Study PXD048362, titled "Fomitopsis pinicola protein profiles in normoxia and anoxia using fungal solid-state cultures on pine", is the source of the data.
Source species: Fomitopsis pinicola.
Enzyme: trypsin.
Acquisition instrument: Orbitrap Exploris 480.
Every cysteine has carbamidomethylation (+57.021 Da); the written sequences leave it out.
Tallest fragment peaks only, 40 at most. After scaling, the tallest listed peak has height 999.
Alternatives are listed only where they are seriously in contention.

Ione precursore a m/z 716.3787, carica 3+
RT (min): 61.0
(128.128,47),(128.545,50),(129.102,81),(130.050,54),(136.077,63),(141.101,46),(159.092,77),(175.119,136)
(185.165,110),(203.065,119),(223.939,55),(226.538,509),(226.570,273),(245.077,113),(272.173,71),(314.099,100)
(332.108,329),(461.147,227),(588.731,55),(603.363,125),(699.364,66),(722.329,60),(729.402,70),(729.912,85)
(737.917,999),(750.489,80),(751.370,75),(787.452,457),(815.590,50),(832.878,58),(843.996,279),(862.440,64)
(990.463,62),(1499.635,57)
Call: [Acetyl]-SSDEIVPGDIVAVNHAGIRR (90%)
Modifications: acetylation on the N-terminus; Chemical formula: C91H151N29O31; Calculated mass: 2146.1131 Da; Error: +0.6 ppm; Explained intensity: 59%; Protein match: Uncharacterized protein (FOMPIDRAFT_1121847, S8FR84); Residues: 2-21; Neutral mass: 2146.114 Da
Fragment annotation: y14++ = 737.917, y15++ = 787.452, b3 = 332.108, y16++ = 843.996, b4 = 461.147, y1 = 175.119, y11++ = 603.363, int. SD = 203.065, int. DE = 245.077, b3-H2O = 314.099, y14-NH3++ = 729.402, b1 = 130.050